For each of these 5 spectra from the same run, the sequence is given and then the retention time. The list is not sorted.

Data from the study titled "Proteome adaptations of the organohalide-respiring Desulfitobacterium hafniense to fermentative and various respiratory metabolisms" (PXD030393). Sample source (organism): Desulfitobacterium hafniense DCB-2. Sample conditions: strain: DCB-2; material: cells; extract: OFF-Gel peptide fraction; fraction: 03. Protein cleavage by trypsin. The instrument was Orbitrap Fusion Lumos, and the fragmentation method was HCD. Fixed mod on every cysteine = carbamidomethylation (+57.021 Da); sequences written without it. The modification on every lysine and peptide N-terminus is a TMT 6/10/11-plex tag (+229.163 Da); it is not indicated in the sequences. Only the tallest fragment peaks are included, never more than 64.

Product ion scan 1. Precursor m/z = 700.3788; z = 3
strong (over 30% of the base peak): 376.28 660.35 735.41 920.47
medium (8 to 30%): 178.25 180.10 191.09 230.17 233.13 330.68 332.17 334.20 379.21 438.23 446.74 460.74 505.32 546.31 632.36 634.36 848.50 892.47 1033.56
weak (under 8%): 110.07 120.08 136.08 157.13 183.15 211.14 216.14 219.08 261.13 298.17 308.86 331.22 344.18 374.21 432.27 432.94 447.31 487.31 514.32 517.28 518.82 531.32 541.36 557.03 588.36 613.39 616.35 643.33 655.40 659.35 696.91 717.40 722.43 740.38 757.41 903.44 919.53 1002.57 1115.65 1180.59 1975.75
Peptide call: TTNNPYLM(ox)AITEEK (almost certain, 99%)
Ions assigned: 376.28 (y(1)) | 505.32 (y(2)) | 634.36 (y(3)) | 735.41 (y(4)) | 848.50 (y(5)) | 919.53 (y(6)) | 331.22 (b(1)) | 432.27 (b(2)) | 546.31 (b(3)) | 660.35 (b(4)) | 757.41 (b(5)) | 920.47 (b(6)) | 1033.56 (b(7)) | 1180.59 (b(8)) | 487.31 (y(2)-H2O) | 616.35 (y(3)-H2O) | 717.40 (y(4)-H2O) | 1002.57 (y(7)-CH4SO) | 1115.65 (y(8)-CH4SO) | 643.33 (b(4)-NH3) | 740.38 (b(5)-NH3) | 903.44 (b(6)-NH3) | 632.36 (a(4)) | 892.47 (a(6)) | 191.09 (internal M(ox)A-CO) | 219.08 (internal M(ox)A) | 233.13 (internal PY-CO) | 261.13 (internal PY) | 332.17 (internal LM(ox)A) | 344.18 (internal ITE) | 374.21 (internal PYL) | 136.08 (Y immonium) | 230.17 (whole tag)
Retention time: 92.0 min

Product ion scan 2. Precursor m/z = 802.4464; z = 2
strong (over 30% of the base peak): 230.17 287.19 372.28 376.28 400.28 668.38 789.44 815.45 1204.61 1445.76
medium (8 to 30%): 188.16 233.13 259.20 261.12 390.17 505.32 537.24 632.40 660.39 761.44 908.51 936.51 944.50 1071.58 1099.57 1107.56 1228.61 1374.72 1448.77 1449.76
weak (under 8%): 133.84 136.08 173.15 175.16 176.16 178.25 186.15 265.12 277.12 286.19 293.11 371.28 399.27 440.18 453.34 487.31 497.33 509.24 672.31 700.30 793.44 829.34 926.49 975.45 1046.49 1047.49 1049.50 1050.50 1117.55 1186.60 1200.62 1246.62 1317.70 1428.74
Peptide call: GLPYEFYEK (almost certain, 99%)
Ions assigned: 376.28 (y(1)) | 505.32 (y(2)) | 668.38 (y(3)) | 815.45 (y(4)) | 944.50 (y(5)) | 1107.56 (y(6)) | 1204.61 (y(7)) | 1317.70 (y(8)) | 287.19 (b(1)) | 400.28 (b(2)) | 497.33 (b(3)) | 660.39 (b(4)) | 789.44 (b(5)) | 936.51 (b(6)) | 1099.57 (b(7)) | 1228.61 (b(8)) | 487.31 (y(2)-H2O) | 926.49 (y(5)-H2O) | 1186.60 (y(7)-H2O) | 259.20 (a(1)) | 372.28 (a(2)) | 632.40 (a(4)) | 761.44 (a(5)) | 908.51 (a(6)) | 1071.58 (a(7)) | 1200.62 (a(8)) | 793.44 (p-H2O^2+) | 233.13 (internal PY-CO) | 261.12 (internal PY) | 265.12 (internal YE-CO) | 277.12 (internal EF) | 293.11 (internal YE) | 390.17 (internal PYE) | 440.18 (internal YEF) | 537.24 (internal PYEF) | 700.30 (internal PYEFY) | 829.34 (internal PYEFYE) | 136.08 (Y immonium) | 230.17 (whole tag)
Retention time: 95.1 min

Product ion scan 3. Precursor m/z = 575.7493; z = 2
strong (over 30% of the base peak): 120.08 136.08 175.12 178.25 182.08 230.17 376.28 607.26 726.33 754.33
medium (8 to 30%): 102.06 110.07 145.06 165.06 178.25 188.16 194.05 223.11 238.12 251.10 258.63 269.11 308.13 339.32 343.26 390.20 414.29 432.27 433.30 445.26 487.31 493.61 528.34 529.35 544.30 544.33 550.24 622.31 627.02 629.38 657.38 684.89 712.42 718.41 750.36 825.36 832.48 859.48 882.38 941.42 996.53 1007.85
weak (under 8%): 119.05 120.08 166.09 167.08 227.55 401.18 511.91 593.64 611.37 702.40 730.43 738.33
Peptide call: CCGFAGSY (almost certain, 99%)
Ions assigned: 182.08 (y(1)) | 269.11 (y(2)) | 390.20 (b(1)) | 550.24 (b(2)) | 607.26 (b(3)) | 754.33 (b(4)) | 825.36 (b(5)) | 882.38 (b(6)) | 251.10 (y(2)-H2O) | 308.13 (y(3)-H2O) | 726.33 (a(4)) | 120.08 (F immonium) | 136.08 (Y immonium) | 230.17 (whole tag)
Retention time: 75.3 min

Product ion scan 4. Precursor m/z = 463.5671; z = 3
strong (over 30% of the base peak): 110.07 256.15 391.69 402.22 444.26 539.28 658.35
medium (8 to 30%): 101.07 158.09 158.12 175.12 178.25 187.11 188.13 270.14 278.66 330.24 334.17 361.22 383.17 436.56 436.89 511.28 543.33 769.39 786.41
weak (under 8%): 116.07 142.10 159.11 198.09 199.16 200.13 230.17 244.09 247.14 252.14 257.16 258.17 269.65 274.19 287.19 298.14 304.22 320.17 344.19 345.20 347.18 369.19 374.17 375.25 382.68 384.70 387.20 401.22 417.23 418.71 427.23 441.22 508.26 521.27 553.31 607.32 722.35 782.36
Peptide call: GDHQDVM(ox)SVR (almost certain, 99%)
Ions assigned: 175.12 (y(1)) | 274.19 (y(2)) | 361.22 (y(3)) | 508.26 (y(4)) | 607.32 (y(5)) | 722.35 (y(6)) | 287.19 (b(1)) | 402.22 (b(2)) | 539.28 (b(3)) | 270.14 (b(3)^2+) | 334.17 (b(4)^2+) | 782.36 (b(5)) | 391.69 (b(5)^2+) | 441.22 (b(6)^2+) | 158.09 (y(1)-NH3) | 257.16 (y(2)-NH3) | 344.19 (y(3)-NH3) | 444.26 (y(4)-CH4SO) | 543.33 (y(5)-CH4SO) | 658.35 (y(6)-CH4SO) | 786.41 (y(7)-CH4SO) | 521.27 (b(3)-H2O) | 382.68 (b(5)-H2O^2+) | 383.17 (b(5)-NH3^2+) | 511.28 (a(3)) | 159.11 (internal SV-CO) | 187.11 (internal SV) | 244.09 (internal QD) | 101.07 (Q immonium) | 110.07 (H immonium) | 230.17 (whole tag)
Retention time: 40.6 min

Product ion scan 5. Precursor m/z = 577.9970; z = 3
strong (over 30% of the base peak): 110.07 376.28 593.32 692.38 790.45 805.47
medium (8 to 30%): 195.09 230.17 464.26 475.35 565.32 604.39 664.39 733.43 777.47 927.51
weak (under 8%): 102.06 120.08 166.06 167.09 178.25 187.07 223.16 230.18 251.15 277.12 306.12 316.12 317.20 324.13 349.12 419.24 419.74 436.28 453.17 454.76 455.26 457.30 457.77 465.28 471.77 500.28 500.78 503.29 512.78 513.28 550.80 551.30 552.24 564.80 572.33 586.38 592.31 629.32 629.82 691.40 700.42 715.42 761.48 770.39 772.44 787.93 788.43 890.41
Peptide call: SFEVLHGEEVK (almost certain, 99%)
Ions assigned: 376.28 (y(1)) | 475.35 (y(2)) | 604.39 (y(3)) | 733.43 (y(4)) | 790.45 (y(5)) | 927.51 (y(6)) | 464.26 (y(6)^2+) | 317.20 (b(1)) | 593.32 (b(3)) | 692.38 (b(4)) | 805.47 (b(5)) | 471.77 (b(6)^2+) | 500.28 (b(7)^2+) | 564.80 (b(8)^2+) | 629.32 (b(9)^2+) | 586.38 (y(3)-H2O) | 715.42 (y(4)-H2O) | 772.44 (y(5)-H2O) | 455.26 (y(6)-H2O^2+) | 436.28 (a(2)) | 565.32 (a(3)) | 664.39 (a(4)) | 777.47 (a(5)) | 572.33 (p-NH3^3+) | 167.09 (internal HG-CO) | 187.07 (internal GE) | 195.09 (internal HG) | 223.16 (internal LH-CO) | 251.15 (internal LH) | 277.12 (internal FE) | 306.12 (internal HGE-H2O) | 316.12 (internal GEE) | 324.13 (internal HGE) | 453.17 (internal HGEE) | 102.06 (E immonium) | 110.07 (H immonium) | 120.08 (F immonium) | 230.17 (whole tag) | 500.78 (b(7)^2+ isotope) | 629.82 (b(9)^2+ isotope)
Retention time: 77.9 min